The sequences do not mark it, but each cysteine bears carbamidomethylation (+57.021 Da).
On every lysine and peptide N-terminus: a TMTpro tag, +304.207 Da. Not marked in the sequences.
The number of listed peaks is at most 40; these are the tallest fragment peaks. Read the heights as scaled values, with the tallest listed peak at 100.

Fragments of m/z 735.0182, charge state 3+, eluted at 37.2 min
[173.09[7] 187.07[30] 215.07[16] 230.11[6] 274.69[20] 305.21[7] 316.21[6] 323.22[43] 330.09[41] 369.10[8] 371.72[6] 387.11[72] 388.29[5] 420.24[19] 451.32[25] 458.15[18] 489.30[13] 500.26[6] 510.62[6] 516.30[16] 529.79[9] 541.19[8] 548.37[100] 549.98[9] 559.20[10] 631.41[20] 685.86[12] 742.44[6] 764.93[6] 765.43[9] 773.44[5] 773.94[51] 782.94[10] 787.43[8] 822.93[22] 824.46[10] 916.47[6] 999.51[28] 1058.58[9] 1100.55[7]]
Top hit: no reliable match
Neutral mass: 2202.033 Da

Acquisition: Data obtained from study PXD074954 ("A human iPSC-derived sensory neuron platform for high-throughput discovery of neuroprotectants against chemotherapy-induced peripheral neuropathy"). Organism(s): Homo sapiens. Sample details: run type: fraction series; extract: Fe-NTA phosphopeptide enrichment; fraction: 19. The protease used was trypsin. The peptide ions were fragmented by HCD; the mass spectrometer was Orbitrap Ascend.